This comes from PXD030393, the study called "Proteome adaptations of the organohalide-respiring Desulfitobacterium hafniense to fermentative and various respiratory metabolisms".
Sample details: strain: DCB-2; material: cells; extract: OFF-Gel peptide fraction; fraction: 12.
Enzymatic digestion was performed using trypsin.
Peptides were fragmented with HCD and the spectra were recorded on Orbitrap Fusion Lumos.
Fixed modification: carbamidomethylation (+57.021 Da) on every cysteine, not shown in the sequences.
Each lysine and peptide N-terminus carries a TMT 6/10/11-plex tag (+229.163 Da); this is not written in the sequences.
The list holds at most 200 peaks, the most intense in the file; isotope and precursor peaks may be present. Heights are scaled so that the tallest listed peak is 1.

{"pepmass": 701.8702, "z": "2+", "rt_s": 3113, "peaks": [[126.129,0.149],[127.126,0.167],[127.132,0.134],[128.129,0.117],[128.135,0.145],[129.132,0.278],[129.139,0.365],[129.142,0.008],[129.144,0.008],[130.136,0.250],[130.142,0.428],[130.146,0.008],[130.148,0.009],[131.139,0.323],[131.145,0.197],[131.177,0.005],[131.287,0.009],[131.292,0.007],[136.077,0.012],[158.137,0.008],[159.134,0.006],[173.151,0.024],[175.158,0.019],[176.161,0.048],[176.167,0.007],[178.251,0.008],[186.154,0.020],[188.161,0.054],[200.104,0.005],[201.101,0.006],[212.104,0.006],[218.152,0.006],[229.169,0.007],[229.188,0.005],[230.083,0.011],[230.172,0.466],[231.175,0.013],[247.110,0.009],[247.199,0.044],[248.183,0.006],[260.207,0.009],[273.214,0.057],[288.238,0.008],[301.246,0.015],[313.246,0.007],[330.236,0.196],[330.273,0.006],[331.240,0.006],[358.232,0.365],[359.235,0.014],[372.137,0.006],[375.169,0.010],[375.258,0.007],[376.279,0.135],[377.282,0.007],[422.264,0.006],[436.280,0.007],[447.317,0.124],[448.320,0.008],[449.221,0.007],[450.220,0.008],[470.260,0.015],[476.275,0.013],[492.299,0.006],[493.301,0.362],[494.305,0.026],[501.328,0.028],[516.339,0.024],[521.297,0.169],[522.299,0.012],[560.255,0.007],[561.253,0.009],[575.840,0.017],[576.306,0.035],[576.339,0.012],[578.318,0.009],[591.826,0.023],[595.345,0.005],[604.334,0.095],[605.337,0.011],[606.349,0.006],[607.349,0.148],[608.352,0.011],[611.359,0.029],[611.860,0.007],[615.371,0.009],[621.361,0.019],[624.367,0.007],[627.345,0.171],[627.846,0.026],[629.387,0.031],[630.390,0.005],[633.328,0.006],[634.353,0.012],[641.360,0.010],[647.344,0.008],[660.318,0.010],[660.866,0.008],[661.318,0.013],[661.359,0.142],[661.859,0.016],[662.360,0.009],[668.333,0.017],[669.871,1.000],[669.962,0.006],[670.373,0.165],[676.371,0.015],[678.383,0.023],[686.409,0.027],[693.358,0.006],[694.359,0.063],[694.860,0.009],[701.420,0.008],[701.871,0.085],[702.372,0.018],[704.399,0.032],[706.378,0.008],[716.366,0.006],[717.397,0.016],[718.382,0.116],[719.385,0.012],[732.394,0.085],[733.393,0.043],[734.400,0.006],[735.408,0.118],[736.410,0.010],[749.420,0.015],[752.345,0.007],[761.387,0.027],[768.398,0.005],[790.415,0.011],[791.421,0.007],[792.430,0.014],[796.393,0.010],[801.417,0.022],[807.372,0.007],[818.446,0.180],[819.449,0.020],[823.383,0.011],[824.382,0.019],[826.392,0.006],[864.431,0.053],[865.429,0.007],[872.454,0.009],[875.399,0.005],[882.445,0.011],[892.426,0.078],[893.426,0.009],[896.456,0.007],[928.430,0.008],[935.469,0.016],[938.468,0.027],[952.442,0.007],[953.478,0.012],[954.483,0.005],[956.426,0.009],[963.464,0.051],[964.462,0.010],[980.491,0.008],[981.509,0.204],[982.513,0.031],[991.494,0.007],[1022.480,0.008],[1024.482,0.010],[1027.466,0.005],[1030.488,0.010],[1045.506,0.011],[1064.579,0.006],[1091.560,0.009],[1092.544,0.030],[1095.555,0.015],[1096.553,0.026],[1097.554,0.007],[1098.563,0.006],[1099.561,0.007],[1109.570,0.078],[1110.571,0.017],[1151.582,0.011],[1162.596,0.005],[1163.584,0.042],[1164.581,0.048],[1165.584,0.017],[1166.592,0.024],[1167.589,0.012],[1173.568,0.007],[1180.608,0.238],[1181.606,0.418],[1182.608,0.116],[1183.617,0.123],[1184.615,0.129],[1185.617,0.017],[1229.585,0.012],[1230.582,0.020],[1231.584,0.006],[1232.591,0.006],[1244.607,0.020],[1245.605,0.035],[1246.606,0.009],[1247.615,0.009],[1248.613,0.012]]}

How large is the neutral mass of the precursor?
Taking the proton mass 1.00728 off the m/z and then multiplying by 2 gives 1401.726 Da.

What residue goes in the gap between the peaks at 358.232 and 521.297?
Gap 163.065: tyrosine (Y), residue mass 163.063.

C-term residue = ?
The residue is lysine (K).

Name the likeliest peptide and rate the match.
1) QYM[+15.9949]QCAK - 99%

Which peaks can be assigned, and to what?
reporter ion = 126.129; reporter ion = 127.126; reporter ion = 127.132; reporter ion = 128.129; reporter ion = 128.135; reporter ion = 129.132; reporter ion = 129.139; reporter ion = 129.142; reporter ion = 129.144; reporter ion = 130.136; reporter ion = 130.142; reporter ion = 130.146; reporter ion = 130.148; reporter ion = 131.139; reporter ion = 131.145; imm(Y) = 136.077; cleaved tag = 230.172; cleaved tag isotope = 231.175; a1+ = 330.236; a1+ isotope = 331.240; b1+ = 358.232; b1+ isotope = 359.235; y1+ = 376.279; y1+ isotope = 377.282; y2+ = 447.317; y2+ isotope = 448.320; a2+ = 493.301; a2+ isotope = 494.305; b2+ = 521.297; b2+ isotope = 522.299; b3-CH4SO+ = 604.334; b3-CH4SO+ isotope = 605.337; y3+ = 607.349; y3+ isotope = 608.352; b3+ = 668.333; parent-CH4SO++ = 669.871; parent-CH4SO++ isotope = 670.373; parent-NH3++ = 693.358; parent++ = 701.871; parent++ isotope = 702.372; y4-H2O+ = 717.397; y4-NH3+ = 718.382; y4-NH3+ isotope = 719.385; b4-CH4SO+ = 732.394; b4-CH4SO+ isotope = 733.393; b4-CH4SO+ 2nd isotope = 734.400; y4+ = 735.408; y4+ isotope = 736.410; a4+ = 768.398; b4+ = 796.393; y5-CH4SO+ = 818.446; y5-CH4SO+ isotope = 819.449; y5+ = 882.445; b5-CH4SO+ = 892.426; b5-CH4SO+ isotope = 893.426; a5+ = 928.430; b5+ = 956.426; b6-CH4SO+ = 963.464; b6-CH4SO+ isotope = 964.462; y6-CH4SO+ = 981.509; y6-CH4SO+ isotope = 982.513; b6+ = 1027.466; y6+ = 1045.506

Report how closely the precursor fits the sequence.
The error is +7.7 ppm, given a calculated m/z of 701.8648.

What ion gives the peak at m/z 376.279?
m/z 376.279 corresponds to y1+, i.e. the last residue (K), charge 1+.

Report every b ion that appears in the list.
b1, b2, b3, b4, b5 and b6.